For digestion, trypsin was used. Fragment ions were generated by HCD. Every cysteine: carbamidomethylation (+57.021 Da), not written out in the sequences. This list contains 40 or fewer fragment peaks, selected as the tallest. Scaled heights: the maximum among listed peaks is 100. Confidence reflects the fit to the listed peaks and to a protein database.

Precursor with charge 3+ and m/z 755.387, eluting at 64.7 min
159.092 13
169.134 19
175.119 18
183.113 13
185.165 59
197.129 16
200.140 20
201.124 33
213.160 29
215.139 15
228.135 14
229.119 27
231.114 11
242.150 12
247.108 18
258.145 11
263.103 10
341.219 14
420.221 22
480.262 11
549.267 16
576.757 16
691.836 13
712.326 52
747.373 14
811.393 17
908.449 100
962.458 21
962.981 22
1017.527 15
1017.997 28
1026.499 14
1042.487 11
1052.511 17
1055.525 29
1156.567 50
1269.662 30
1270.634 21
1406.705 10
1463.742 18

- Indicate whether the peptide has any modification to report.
  No modification to report.

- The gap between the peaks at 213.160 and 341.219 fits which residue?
  They sit 128.059 apart, and that matches glutamine (Q) (residue mass 128.059).

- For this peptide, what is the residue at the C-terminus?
  Arginine, symbol R.

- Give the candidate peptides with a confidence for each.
  VIQMDTLGHLTFPVYETSGR (secure)

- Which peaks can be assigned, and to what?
  169.134 (int(PV-28)), 175.119 (y_1), 185.165 (a_2), 197.129 (int(PV)), 213.160 (b_2), 215.139 (int(TL)), 242.150 (int(IQ)), 341.219 (b_3), 420.221 (y_4), 549.267 (y_5), 712.326 (y_6), 811.393 (y_7), 908.449 (y_8), 962.458 (y_17^2+), 1017.997 (y_18-17^2+), 1026.499 (y_18^2+), 1055.525 (y_9), 1156.567 (y_10), 1269.662 (y_11), 1406.705 (y_12), 1463.742 (y_13)

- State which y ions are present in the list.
  y1, y4, y5, y6, y7, y8, y9, y10, y11, y12, y13, y17 and y18.

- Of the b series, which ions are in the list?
  b2 and b3.